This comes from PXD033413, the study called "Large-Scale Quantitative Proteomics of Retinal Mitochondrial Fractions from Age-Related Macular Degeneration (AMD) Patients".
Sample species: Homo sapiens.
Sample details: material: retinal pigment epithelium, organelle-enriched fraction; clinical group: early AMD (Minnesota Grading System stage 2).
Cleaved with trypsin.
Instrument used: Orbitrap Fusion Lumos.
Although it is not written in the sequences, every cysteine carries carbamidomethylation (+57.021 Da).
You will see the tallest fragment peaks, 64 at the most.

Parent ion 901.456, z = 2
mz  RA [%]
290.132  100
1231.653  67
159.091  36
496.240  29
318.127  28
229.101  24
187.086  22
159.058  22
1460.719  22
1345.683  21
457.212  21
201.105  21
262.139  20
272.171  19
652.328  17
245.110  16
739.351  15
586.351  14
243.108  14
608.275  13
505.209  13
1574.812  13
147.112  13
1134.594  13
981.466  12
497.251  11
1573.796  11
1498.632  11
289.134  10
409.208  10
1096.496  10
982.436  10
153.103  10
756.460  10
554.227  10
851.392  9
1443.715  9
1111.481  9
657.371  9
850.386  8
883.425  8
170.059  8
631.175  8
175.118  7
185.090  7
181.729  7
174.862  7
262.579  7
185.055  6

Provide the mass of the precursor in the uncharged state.
1800.897 Da = 2 × (m/z − 1.00728).

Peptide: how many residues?
15 residues in total.

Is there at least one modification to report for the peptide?
No, there is none to report.

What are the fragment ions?
m/z 175.118: y1
m/z 272.171: y2
m/z 586.351: y4
m/z 756.460: y6
m/z 1134.594: y9
m/z 1231.653: y10
m/z 1345.683: y11
m/z 1460.719: y12
m/z 1573.796: y13
m/z 229.101: b2
m/z 457.212: b4
m/z 1443.715: y12-NH3
m/z 554.227: b5-NH3
m/z 201.105: a2
m/z 159.091: imm(W)
m/z 1574.812: y13 iso1

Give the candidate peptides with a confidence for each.
PMIDNPSYQGIWKPR, 99%